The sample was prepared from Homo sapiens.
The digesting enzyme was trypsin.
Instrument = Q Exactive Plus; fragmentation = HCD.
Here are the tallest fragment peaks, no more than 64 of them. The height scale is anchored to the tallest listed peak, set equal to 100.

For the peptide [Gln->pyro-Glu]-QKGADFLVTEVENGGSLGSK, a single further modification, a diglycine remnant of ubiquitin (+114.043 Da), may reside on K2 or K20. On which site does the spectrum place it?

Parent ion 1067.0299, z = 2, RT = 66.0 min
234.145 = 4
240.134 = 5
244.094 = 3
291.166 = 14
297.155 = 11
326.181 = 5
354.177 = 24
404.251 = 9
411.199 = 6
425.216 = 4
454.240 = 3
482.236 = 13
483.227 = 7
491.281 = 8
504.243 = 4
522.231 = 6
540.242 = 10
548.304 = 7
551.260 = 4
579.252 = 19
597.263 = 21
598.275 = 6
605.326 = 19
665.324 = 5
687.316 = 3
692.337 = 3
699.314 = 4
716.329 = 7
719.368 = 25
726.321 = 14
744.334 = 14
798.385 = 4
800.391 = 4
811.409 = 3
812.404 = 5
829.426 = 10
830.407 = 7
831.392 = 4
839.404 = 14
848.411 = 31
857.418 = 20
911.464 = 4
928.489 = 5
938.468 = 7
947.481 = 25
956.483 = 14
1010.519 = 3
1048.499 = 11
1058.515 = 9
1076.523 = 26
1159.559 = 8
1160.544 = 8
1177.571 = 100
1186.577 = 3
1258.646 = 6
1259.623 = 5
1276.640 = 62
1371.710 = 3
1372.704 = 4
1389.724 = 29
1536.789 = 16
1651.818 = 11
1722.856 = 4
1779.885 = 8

Putting the modification on K2 matches y9 at 848.411, y12 at 1177.571 and y13 at 1276.640; putting it on K20 does not. The modification sits at K2, so the peptide is [Gln->pyro-Glu]-QK[GG]GADFLVTEVENGGSLGSK.

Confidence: secure
Assignments: {"y2": 234.15, "int. EN": 244.09, "y3": 291.17, "a2": 326.18, "b2": 354.18, "y4": 404.25, "b3": 411.20, "a4": 454.24, "b4": 482.24, "y5": 491.28, "y6": 548.30, "b5-18": 579.25, "b5": 597.26, "y7": 605.33, "y8": 719.37, "b6-18": 726.32, "b6": 744.33, "a7": 829.43, "y9-18": 830.41, "y9-17": 831.39, "b7-18": 839.40, "y9": 848.41, "b7": 857.42, "a8": 928.49, "b8-18": 938.47, "y10": 947.48, "b8": 956.48, "parent-17^2": 1058.52, "y11": 1076.52, "y12-18": 1159.56, "y12-17": 1160.54, "y12": 1177.57, "b10": 1186.58, "y13-17": 1259.62, "y13": 1276.64, "y14-18": 1371.71, "y14-17": 1372.70, "y14": 1389.72, "y15": 1536.79, "y16": 1651.82, "y17": 1722.86, "y18": 1779.89}